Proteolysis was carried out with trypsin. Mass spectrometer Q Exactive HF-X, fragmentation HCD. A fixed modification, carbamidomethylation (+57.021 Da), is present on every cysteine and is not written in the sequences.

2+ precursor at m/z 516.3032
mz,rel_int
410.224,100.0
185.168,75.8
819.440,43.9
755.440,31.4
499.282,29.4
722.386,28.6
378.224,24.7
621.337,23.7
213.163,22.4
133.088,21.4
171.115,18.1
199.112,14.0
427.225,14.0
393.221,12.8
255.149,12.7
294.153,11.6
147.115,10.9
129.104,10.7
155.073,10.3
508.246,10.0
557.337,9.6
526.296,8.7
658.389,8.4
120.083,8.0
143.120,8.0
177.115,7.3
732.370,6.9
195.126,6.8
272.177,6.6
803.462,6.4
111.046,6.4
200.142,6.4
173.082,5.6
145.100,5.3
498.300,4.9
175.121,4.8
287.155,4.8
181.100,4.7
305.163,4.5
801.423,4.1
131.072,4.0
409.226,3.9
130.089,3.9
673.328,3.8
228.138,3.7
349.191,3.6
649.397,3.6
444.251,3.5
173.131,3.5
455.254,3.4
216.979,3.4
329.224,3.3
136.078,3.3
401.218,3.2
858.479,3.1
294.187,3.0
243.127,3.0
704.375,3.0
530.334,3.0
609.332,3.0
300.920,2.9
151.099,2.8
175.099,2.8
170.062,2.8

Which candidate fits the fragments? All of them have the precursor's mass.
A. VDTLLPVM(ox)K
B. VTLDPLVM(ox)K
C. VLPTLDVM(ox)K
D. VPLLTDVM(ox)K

Best fit: C

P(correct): 0.99
What each peak is: 410.224 -> y7 2+ | 185.168 -> a2 | 819.440 -> y7 | 755.440 -> y7-CH4SO | 722.386 -> y6 | 378.224 -> y7-CH4SO 2+ | 621.337 -> y5 | 213.163 -> b2 | 171.115 -> int PT-CO | 199.112 -> int PT | 427.225 -> int PTLD | 393.221 -> y3 | 294.153 -> y2 | 147.115 -> y1 | 129.104 -> y1-H2O | 508.246 -> y4 | 557.337 -> y5-CH4SO | 526.296 -> int PTLDV | 658.389 -> y6-CH4SO | 181.100 -> int PT-H2O | 801.423 -> y7-H2O | 130.089 -> y1-NH3 | 673.328 -> int PTLDVM(ox) | 444.251 -> y4-CH4SO | 329.224 -> y3-CH4SO | 401.218 -> y7-H2O 2+ | 704.375 -> y6-H2O